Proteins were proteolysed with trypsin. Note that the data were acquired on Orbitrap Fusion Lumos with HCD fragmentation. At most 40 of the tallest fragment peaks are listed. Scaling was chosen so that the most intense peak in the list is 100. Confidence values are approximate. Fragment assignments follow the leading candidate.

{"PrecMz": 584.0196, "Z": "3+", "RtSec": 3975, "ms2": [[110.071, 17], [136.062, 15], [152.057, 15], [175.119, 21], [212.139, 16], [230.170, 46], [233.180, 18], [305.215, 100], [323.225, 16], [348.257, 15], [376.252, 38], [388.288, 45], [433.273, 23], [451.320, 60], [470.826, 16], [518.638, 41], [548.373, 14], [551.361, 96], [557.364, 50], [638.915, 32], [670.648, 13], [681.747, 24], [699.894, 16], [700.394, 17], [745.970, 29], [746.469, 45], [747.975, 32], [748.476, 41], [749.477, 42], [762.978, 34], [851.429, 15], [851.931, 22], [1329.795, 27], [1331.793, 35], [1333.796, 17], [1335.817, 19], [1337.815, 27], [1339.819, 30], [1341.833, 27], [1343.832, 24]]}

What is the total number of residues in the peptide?
8 residues in total.

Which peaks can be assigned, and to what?
451.320 → y1
470.826 → y3++
376.252 → b1
433.273 → b2
638.915 → y7-H3PO4++
348.257 → a1
551.361 → precursor-H3PO4+++
305.215 → cleaved tag

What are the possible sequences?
{"(+304.21)-AGPLS(+79.97)GK(+304.21)K(+304.21)": "confident"}

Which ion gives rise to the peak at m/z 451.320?
For m/z 451.320, the assignment is y1: the last residue (K), charge 1+.

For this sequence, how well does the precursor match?
m/z calculated: 584.0197. Resulting error: -0.1 ppm.

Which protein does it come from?
Probable ATP-dependent RNA helicase DDX5 (DDX5, P17844), residues 26 to 33.